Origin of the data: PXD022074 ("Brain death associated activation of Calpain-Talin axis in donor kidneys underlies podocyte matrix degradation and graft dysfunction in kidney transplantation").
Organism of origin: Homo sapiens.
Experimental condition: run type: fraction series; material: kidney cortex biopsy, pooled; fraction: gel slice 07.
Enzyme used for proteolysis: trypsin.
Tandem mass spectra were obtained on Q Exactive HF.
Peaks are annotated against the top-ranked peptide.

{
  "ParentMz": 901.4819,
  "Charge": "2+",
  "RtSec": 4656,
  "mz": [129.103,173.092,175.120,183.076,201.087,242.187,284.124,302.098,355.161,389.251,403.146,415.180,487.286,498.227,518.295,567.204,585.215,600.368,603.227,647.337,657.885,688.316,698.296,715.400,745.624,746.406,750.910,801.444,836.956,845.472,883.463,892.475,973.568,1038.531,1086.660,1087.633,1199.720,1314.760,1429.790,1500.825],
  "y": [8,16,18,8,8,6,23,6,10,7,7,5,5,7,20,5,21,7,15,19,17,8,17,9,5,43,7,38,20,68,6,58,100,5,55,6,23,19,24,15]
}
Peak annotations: [(175.120, "y_1 +R"), (389.251, "y_3 +LT"), (518.295, "y_4 +E"), (647.337, "y_5 +E"), (746.406, "y_6 +V"), (845.472, "y_7 +V"), (973.568, "y_8 +K"), (487.286, "y_8(2+)"), (1086.660, "y_9 +I"), (1199.720, "y_10 +L"), (600.368, "y_10(2+)"), (1314.760, "y_11 +D"), (657.885, "y_11(2+)"), (1429.790, "y_12 +D"), (715.400, "y_12(2+)"), (1500.825, "y_13 +A"), (750.910, "y_13(2+)"), (801.444, "y_14(2+) +T"), (836.956, "y_15(2+) +A"), (201.087, "b_2 +EA"), (603.227, "b_6"), (183.076, "b_2-H2O"), (284.124, "b_3-H2O"), (355.161, "b_4-H2O"), (585.215, "b_6-H2O"), (698.296, "b_7-H2O"), (1038.531, "b_10-H2O"), (173.092, "a_2"), (892.475, "parent-H2O(2+)"), (242.187, "internal IK"), (302.098, "internal ADD"), (403.146, "internal TADD"), (415.180, "internal ADDL")]
Proposed peptide: EATADDLIKVVEELTR
P(correct): 99%
Runners-up: none
Mods: none
Calculated mass: 1800.9469 Da
Matched intensity: 94%
Protein match: DNA damage-binding protein 1 (DDB1, Q16531)
Species: Homo sapiens
Observed mass: 1800.949 Da